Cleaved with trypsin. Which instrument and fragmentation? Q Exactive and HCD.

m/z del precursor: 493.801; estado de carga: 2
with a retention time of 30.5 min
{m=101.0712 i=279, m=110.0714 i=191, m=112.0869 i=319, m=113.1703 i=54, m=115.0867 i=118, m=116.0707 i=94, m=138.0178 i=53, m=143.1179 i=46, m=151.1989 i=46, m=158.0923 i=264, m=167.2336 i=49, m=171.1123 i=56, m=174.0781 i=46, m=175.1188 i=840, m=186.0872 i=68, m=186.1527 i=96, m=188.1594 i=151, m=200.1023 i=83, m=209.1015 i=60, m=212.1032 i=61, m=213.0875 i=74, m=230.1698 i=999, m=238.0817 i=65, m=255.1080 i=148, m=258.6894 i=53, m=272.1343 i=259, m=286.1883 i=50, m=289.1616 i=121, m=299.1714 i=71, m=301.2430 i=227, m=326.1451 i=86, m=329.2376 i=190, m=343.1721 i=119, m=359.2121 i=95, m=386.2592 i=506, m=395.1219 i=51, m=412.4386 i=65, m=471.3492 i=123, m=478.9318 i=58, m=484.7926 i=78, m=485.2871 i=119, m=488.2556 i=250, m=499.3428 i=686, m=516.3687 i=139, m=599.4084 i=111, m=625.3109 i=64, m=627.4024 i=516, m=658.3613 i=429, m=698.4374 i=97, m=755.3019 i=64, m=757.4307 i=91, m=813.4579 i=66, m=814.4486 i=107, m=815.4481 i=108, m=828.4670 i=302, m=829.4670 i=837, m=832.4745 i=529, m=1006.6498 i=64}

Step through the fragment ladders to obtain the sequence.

Precursor m/z 493.801, charge 2+, neutral mass 985.587 Da.

Reading from the C-terminal end, the y series starts at water plus a proton (19.018):
y1 175.1188: +156.1010 = R
y2 289.1616: +114.0428 = N
y4 488.2556: +199.0940 = a gap, perhaps A + Q
y6 658.3613: +170.1057 = a gap, perhaps A + V, or G + L/I
Last y ion to MH+: 328.23 = V with the terminal +229.16

b ions in order from the N-terminus, measured from a proton (1.007):
b1 329.2376: +328.2303 = V with the terminal +229.16
b2 386.2592: +57.0216 = G
b3 499.3428: +113.0836 = L/I
b4 627.4024: +128.0596 = Q
b5 698.4374: +71.0350 = A
End of the b ladder to MH+ - H2O: 270.15 = a gap, perhaps N + R

The matching sequence is (+229.16)-VGLQANR, which has a calculated mass of 985.587 Da. The steps do not tell L from I, so the letters chosen there are not shown by the ladders.

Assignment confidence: probable
Fragment ions: whole tag = 230.1698, y1 = 175.1188, b3 = 499.3428, b4 = 627.4024, b2 = 386.2592, y6 = 658.3613, Imm-R-NH3 = 112.0869, Imm-Q = 101.0712, y1-NH3 = 158.0923, y2-NH3 = 272.1343, y4 = 488.2556, a1 = 301.2430, b1 = 329.2376, a3 = 471.3492, y2 = 289.1616, y3-NH3 = 343.1721, precursor-NH3 2+ = 485.2871, a4 = 599.4084, b5 = 698.4374, int QA = 200.1023, precursor-H2O 2+ = 484.7926, int GLQ = 299.1714, int AN = 186.0872, int GL = 171.1123, int GL-CO = 143.1179